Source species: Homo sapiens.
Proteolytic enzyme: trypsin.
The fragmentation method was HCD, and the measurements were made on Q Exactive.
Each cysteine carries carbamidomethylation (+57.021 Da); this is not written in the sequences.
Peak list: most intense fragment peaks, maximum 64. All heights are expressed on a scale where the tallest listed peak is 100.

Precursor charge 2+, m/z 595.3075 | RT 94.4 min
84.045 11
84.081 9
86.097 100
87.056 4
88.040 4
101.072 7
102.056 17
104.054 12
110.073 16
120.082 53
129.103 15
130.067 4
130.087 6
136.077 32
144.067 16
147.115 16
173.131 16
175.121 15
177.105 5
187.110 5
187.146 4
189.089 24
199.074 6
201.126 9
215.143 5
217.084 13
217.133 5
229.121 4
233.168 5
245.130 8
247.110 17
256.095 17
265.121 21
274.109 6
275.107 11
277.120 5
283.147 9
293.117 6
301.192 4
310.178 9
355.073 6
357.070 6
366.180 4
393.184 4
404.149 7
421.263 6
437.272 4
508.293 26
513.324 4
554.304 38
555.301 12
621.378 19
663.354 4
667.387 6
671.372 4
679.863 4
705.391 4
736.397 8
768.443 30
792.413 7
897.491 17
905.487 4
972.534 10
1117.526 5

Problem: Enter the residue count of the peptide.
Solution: The peptide has 9 residues.

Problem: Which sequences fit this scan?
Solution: EYEFLSFVR, probability 99%

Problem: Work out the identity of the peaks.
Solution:
m/z 84.045: immonium E-H2O
m/z 86.097: immonium L/I
m/z 102.056: a1
m/z 120.082: immonium F
m/z 136.077: immonium Y
m/z 173.131: internal LS-CO
m/z 175.121: y1
m/z 201.126: internal LS
m/z 265.121: a2
m/z 275.107: b2-H2O
m/z 277.120: internal EF
m/z 293.117: b2
m/z 404.149: b3-H2O
m/z 421.263: y3
m/z 508.293: y4
m/z 621.378: y5
m/z 768.443: y6
m/z 897.491: y7

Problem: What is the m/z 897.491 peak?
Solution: The identity of the m/z 897.491 peak is y7: the last 7 residues (EFLSFVR), charge 1+.